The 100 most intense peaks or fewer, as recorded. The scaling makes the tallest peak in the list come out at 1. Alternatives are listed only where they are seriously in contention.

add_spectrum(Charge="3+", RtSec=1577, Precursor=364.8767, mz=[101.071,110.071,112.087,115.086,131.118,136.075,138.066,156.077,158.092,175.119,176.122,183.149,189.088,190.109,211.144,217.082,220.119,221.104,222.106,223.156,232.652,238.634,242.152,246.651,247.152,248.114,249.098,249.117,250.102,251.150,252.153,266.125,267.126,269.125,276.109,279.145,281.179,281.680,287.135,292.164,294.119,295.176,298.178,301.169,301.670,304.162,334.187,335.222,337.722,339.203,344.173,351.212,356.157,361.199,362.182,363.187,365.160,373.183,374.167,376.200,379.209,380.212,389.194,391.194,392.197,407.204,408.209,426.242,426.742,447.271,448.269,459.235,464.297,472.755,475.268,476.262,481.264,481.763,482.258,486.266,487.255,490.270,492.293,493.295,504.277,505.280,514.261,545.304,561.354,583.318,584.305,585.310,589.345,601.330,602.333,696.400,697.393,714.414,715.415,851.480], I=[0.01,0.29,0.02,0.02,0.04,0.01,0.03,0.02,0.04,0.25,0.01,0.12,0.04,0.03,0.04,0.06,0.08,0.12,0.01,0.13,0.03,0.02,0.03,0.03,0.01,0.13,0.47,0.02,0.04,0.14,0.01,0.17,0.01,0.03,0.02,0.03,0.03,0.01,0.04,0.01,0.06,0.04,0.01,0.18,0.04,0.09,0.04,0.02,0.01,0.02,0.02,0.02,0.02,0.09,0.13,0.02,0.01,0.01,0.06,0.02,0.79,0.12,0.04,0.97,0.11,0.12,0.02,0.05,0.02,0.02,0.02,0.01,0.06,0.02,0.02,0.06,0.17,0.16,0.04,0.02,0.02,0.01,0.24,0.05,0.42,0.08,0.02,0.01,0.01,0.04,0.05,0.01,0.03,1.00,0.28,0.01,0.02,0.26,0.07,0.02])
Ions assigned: 175.12 y1+ +R, 304.16 y2+ +E, 391.19 y3+ +S, 504.28 y4+ +L, 601.33 y5+ +P, 301.17 y5++, 714.41 y6+ +L, 851.48 y7+ +H, 426.24 y7++, 490.27 y8++ +Q, 242.15 b2+ +IQ, 379.21 b3+ +H, 190.11 b3++, 492.29 b4+ +L, 246.65 b4++, 589.35 b5+ +P, 295.18 b5++, 158.09 y1-NH3+, 287.14 y2-NH3+, 373.18 y3-H2O+, 374.17 y3-NH3+, 486.27 y4-H2O+, 487.26 y4-NH3+, 583.32 y5-H2O+, 584.31 y5-NH3+, 292.16 y5-H2O++, 696.40 y6-H2O+, 697.39 y6-NH3+, 481.26 y8-H2O++, 361.20 b3-H2O+, 362.18 b3-NH3+, 475.27 b4-NH3+, 351.21 a3+, 464.30 a4+, 561.35 a5+, 183.15 internal-LP-CO, 189.09 internal-SE-CO, 211.14 internal-LP, 217.08 internal-SE, 223.16 internal-HL-CO, 251.15 internal-HL, 266.13 internal-QH, 298.18 internal-PLS, 476.26 internal-QHLP, 101.07 imm Q, 110.07 imm H, 112.09 imm R-NH3, 176.12 y1+ iso1, 247.15 b4++ iso1, 252.15 internal-HL iso1, 267.13 internal-QH iso1, 301.67 y5++ iso1, 363.19 b3-NH3+ iso1, 380.21 b3+ iso1, 392.20 y3+ iso1, 426.74 y7++ iso1, 481.76 y8-H2O++ iso1, 493.30 b4+ iso1, 505.28 y4+ iso1, 585.31 y5-NH3+ iso1, 602.33 y5+ iso1, 715.42 y6+ iso1
Peptide call: IQHLPLSER - secure, 99%
Modifications: none | Formula: C48H81N15O14 | Precursor mass error: -0.4 ppm | Bonds covered: 8 of 8 | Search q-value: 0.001 | Taxon: Homo sapiens

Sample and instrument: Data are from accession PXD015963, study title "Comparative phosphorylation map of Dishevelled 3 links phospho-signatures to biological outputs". Sample source (organism): Homo sapiens. Sample conditions: strain: HEK293T; material: cells, anti-FLAG immunoprecipitate (DVL3 gel band); genotype: FLAG-DVL3 overexpression; treatment: TTBK2 co-expression; extract: unenriched digest. Proteins were proteolysed with trypsin. Precursors were fragmented using HCD; instrument: LTQ Orbitrap Elite.